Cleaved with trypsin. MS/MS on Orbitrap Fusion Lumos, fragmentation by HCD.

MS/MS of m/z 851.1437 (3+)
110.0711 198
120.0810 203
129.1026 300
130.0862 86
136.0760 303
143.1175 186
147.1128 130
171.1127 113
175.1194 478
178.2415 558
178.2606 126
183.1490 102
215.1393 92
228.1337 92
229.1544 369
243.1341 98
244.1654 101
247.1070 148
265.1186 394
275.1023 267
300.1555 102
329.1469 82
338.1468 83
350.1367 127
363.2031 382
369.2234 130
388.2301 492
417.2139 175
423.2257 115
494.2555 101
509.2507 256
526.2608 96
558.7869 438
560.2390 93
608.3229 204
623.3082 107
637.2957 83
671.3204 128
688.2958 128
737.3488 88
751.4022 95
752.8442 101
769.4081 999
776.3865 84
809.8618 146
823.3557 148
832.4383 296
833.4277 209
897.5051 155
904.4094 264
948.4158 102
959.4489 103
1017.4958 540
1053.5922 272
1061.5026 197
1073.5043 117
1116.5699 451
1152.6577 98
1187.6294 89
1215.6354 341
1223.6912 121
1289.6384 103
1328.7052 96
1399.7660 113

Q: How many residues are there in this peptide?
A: A total of 23 residues.

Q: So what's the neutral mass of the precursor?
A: Using (m/z − 1.00728) × 3, the mass is 2550.409 Da.

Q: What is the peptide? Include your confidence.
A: VQREEFDLVVLAVGVKPPIDAEK [99%]

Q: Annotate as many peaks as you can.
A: imm. F (120.0810); y1-H2O (129.1026); y1-NH3 (130.0862); y1 (147.1128); b2 (228.1337); int. IDA (300.1555); int. PPID (423.2257); b8++ (509.2507); b9++ (558.7869); b10++ (608.3229); y7-H2O (751.4022); y7 (769.4081); y8 (897.5051); b7 (904.4094); b8 (1017.4958); y10 (1053.5922); b9 (1116.5699); y11 (1152.6577); b10 (1215.6354); y12 (1223.6912); b11 (1328.7052); b12 (1399.7660)